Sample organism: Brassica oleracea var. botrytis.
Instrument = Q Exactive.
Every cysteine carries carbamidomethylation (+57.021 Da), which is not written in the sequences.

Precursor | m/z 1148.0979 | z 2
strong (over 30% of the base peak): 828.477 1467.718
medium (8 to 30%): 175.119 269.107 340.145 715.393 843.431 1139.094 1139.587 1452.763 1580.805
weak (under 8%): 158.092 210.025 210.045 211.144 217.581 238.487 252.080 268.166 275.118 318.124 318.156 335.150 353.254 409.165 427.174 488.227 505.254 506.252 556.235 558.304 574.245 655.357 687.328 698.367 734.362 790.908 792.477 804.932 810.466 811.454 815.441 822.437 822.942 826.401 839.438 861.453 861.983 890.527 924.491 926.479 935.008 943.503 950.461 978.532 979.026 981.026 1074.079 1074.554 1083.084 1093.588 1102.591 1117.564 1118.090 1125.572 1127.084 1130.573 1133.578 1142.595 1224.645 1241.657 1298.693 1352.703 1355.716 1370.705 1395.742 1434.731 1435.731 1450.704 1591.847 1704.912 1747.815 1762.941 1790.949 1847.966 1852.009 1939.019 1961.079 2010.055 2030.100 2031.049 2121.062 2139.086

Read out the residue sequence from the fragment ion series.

The precursor at m/z 1148.0979, charge 2+, has a neutral mass of 2294.181 Da.

y series, C-terminal end first, starting from the mass of water plus a proton (19.018):
y1 175.119: +156.101 = R
y2 335.150: +160.031 = C(+57.02)
y4 505.254: +170.104 = a gap that may be A + V, or G + L/I (this step gives no order)
y6 715.393: +210.139 = a gap that may be L/I + P (this step gives no order)
y7 828.477: +113.084 = L/I
y8 943.503: +115.026 = D
y10 1142.595: +199.092 = a gap that may be A + Q (this step gives no order)
y11 1241.657: +99.062 = V
y12 1298.693: +57.036 = G
y13 1355.716: +57.023 = G
y14 1452.763: +97.047 = P
Last y ion to whole peptide (MH+): 842.43 = residues left unassigned

b ladder, read from the N-terminal end, beginning with a proton (1.007):
b2 269.107: +268.100 = a gap that may be H + M (this step gives no order)
b3 340.145: +71.038 = A
b4 427.174: +87.029 = S
b5 574.245: +147.071 = F
b6 687.328: +113.083 = L/I
b7 843.431: +156.103 = R
b? 1224.645: +381.214 = residues left unassigned
b? 1352.703: +128.058 = Q
b? 1467.718: +115.015 = D
b? 1580.805: +113.087 = L/I
b? 1790.949: +210.144 = a gap that may be L/I + P (this step gives no order)
b? 1847.966: +57.017 = G
b? 2121.062: +273.096 = a gap that may be C(+57.02) + L/I, or S + W (this step gives no order)
Difference between MH+ less water and the last b ion: 156.12 = R

Across the two ladders, b 1224.645 to the complement of y 1142.595: 71.04 = A
Across the two ladders, b 1847.966 to the complement of y 335.150: 113.08 = L/I

The steps fix [268.100]ASFLRPGGVAQDL[210.144]GLCR, where a mass stands for residues that they leave open. L = Leu or Ile.

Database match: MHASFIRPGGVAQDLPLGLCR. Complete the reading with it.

268.100 = MH (calculated 268.099)
210.144 = PL (calculated 210.137)
The whole peptide comes to 2294.178 Da, against 2294.181 measured.

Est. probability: 0.99
Matched peaks: 175.119 -> y1 +R, 335.150 -> y2 +C, 505.254 -> y4 +GL, 715.393 -> y6 +PL, 828.477 -> y7 +L, 943.503 -> y8 +D, 1142.595 -> y10 +AQ, 1241.657 -> y11 +V, 1298.693 -> y12 +G, 1355.716 -> y13 +G, 1452.763 -> y14 +P, 804.932 -> y15^2 +R, 935.008 -> y17^2 +FI, 978.532 -> y18^2 +S, 269.107 -> b2 +MH, 340.145 -> b3 +A, 427.174 -> b4 +S, 574.245 -> b5 +F, 687.328 -> b6 +I, 843.431 -> b7 +R, 1224.645 -> b12, 1352.703 -> b13 +Q, 1467.718 -> b14 +D, 734.362 -> b14^2, 1580.805 -> b15 +L, 790.908 -> b15^2, 839.438 -> b16^2 +P, 1790.949 -> b17 +L, 1847.966 -> b18 +G, 924.491 -> b18^2, 1961.079 -> b19 +L, 981.026 -> b19^2, 2121.062 -> b20 +C, 158.092 -> y1-17, 318.124 -> y2-17, 488.227 -> y4-17, 698.367 -> y6-17, 811.454 -> y7-17, 926.479 -> y8-17, 1125.572 -> y10-17, 1434.731 -> y14-18, 1435.731 -> y14-17, 1591.847 -> y15-17, 1704.912 -> y16-17, 1852.009 -> y17-17, 1939.019 -> y18-17, 2010.055 -> y19-17, 1074.079 -> y20-17^2, 409.165 -> b4-18, 556.235 -> b5-18, 826.401 -> b7-17, 1450.704 -> b14-17, 815.441 -> a7, 1762.941 -> a17, 1139.094 -> parent-18^2, 1139.587 -> parent-17^2, 211.144 -> int LP, 268.166 -> int PLG, 506.252 -> y4 isotope, 979.026 -> y18^2 isotope